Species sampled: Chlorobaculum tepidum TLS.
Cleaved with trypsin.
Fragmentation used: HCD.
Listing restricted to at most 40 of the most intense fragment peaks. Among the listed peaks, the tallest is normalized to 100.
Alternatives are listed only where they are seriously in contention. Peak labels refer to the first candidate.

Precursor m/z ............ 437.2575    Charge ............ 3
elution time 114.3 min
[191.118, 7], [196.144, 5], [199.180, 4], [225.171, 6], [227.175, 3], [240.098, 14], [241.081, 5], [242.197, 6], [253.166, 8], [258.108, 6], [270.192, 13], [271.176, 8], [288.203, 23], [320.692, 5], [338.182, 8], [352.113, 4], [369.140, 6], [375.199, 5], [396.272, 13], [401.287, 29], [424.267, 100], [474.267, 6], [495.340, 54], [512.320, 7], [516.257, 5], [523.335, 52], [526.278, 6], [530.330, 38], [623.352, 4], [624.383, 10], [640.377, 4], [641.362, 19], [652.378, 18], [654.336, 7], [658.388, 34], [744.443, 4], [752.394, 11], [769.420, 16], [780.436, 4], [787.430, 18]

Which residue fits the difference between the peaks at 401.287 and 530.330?
The residue matching the gap of 129.043 is glutamate (E), residue mass 129.043.

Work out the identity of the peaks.
199.18 (int LL-CO), 227.18 (int LL), 240.10 (int EQ-H2O), 242.20 (a2), 253.17 (b2-NH3), 258.11 (int EQ), 270.19 (b2), 271.18 (y2-NH3), 288.20 (y2), 320.69 (y5-H2O²⁺), 396.27 (a4), 401.29 (y3), 424.27 (b4), 495.34 (a5), 512.32 (y4-H2O), 523.34 (b5), 530.33 (y4), 624.38 (a6), 640.38 (y5-H2O), 641.36 (y5-NH3), 652.38 (b6), 658.39 (y5), 769.42 (y6-H2O), 780.44 (b7), 787.43 (y6)

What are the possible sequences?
{"RLPGVEQELLR": 0.99}